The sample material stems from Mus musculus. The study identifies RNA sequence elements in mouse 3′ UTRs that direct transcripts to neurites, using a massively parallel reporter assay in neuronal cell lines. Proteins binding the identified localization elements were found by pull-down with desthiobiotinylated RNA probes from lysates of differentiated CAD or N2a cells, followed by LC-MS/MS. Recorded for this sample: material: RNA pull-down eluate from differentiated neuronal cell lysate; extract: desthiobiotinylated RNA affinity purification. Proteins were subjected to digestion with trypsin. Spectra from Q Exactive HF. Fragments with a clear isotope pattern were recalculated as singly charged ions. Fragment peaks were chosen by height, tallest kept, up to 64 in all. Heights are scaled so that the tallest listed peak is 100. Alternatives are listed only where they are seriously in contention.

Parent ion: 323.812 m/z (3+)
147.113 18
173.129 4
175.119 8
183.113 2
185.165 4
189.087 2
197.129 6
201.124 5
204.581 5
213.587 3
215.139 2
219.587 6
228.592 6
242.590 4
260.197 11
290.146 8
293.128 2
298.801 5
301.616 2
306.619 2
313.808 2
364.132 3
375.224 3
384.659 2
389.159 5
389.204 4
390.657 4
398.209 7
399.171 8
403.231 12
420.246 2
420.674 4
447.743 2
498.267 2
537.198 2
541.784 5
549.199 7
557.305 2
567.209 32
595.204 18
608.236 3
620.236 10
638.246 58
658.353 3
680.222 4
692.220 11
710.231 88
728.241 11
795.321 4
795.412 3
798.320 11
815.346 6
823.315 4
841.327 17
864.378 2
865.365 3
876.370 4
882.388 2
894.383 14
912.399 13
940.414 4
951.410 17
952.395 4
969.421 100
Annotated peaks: 147.11 -> y1; 260.20 -> y2; 375.22 -> y3; 882.39 -> y7; 595.20 -> b5; 710.23 -> b6; 823.32 -> b7; 864.38 -> y7-H2O; 865.37 -> y7-NH3; 692.22 -> b6-H2O; 567.21 -> a5; 795.32 -> a7; 969.42 -> precursor
Suggested sequence: SNDDYDLK
Match confidence: 65%
Observed mass: 968.414 Da